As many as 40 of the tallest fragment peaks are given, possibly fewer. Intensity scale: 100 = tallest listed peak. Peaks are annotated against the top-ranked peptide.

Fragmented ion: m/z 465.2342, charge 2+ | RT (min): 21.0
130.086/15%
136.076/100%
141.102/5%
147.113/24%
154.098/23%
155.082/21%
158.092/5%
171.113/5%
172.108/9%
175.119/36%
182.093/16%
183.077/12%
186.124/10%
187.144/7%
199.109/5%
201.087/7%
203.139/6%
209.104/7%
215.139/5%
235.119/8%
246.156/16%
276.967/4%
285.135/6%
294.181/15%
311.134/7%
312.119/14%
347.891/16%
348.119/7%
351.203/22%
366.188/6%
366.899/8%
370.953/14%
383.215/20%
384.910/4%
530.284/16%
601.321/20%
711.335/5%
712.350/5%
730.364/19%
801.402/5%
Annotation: y1 +R 175.119, y2 +A 246.156, y3 +H 383.215, y4 +F 530.284, y5 +A 601.321, y6 +E 730.364, y7 +A 801.402, y1-NH3 158.092, y3-NH3 366.188, y6-H2O 712.350, b2-H2O 182.093, b2-NH3 183.077, b3-H2O 311.134, b3-NH3 312.119, a2 172.108
Peptide call: QAEAFHAR
Match confidence: near certain, 99%
Not ruled out: none close
Precursor error: +2.5 ppm | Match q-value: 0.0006 | Source protein: Apolipoprotein E (APOE, F6VBP9) | Protein positions: 257-264 | Protein's organism: Equus caballus | Precursor neutral mass: 928.454 Da | Residues whose order the peaks leave open: none

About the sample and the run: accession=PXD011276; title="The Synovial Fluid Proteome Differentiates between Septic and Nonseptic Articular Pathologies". The sample was taken from Equus caballus. Experimental condition: material: synovial fluid; health: osteoarthritis; extract: ProteoMiner low-abundance protein enrichment, on-bead tryptic digest. The protease used was trypsin. Analysis was carried out on Q Exactive.